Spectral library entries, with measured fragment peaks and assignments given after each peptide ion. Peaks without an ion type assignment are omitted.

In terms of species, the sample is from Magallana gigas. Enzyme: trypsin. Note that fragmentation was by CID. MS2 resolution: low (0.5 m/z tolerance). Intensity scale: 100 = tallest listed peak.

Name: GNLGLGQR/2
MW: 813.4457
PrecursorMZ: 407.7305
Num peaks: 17
155.1 4 b2-17
172.0 19 b2
175.2 7 y1
285.1 22 b3
303.3 6 y2
322.3 19 y6^2
325.2 12 b4-17
342.2 8 b4
360.3 92 y3
398.7 87 prec-18^2
438.2 34 b5-17
455.3 31 b5
473.4 28 y4
530.5 100 y5
623.4 4 b7-17
640.4 4 b7
643.5 28 y6
Estimated confidence: high, 99%

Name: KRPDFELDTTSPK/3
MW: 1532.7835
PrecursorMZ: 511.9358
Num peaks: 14
249.3 14 b4^2
268.1 13 b2-17
381.2 23 y7^2
387.4 37 b6^2
432.2 26 y4
444.1 72 b7^2
533.3 49 y5
534.5 11 y5 isotope
602.3 13 b10^2
645.7 13 b11^2
648.3 100 y6
649.4 25 y6 isotope
761.4 53 y7
762.4 20 y7 isotope
Estimated confidence: high, 99%

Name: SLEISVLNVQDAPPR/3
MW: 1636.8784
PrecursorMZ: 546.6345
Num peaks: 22
342.3 6 y6^2
369.3 42 y3
370.3 6 y3 isotope
392.0 9 y7^2
440.2 22 y4
443.3 7 b4
448.9 14 y8^2
478.2 10 b9^2
505.4 100 y9^2
533.6 8 b10-18^2
537.3 22 y5-18
598.5 20 y11^2
600.0 8 b11^2
629.3 32 b6
630.2 7 b6 isotope
635.5 35 b12^2
654.8 8 y12^2
665.4 6 y6-18
683.4 17 y6
719.6 17 y13^2
742.4 14 b7
856.4 7 b8
Estimated confidence: high, 99%

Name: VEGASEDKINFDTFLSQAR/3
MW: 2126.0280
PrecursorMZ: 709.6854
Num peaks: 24
246.2 8 y2
374.3 20 y3
461.4 76 y4
462.3 8 y4 isotope
522.5 8 b10^2
533.9 6 y9-18^2
574.4 68 y5
575.5 10 y5 isotope
653.5 22 b12^2
721.5 24 y6
777.6 51 b14^2
822.5 16 y7
825.1 33 b15-18^2
833.9 52 b15^2
842.6 13 y14^2
868.7 17 b16-18^2
877.5 40 b16^2
886.2 41 y15^2
919.6 7 y8-18
932.5 20 b17-18^2
937.5 12 y8
938.6 8 y8 isotope
941.6 98 b17^2
950.2 100 y17^2
Estimated confidence: high, 99%

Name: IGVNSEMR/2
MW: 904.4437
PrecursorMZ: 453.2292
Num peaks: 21
171.2 8 b2
175.2 4 y1
306.2 31 y2
359.4 14 y6-18^2
368.3 19 y6^2
384.2 8 b4
444.6 73 prec-18^2
522.3 37 y4
523.4 4 y4 isotope
582.4 5 b6-18
600.3 7 b6
618.4 4 y5-18
619.4 7 y5-17
636.4 100 y5
637.4 10 y5 isotope
731.4 2 b7
735.4 39 y6
736.4 5 y6 isotope
775.4 3 y7-17
792.4 57 y7
793.6 7 y7 isotope
Estimated confidence: high, 99%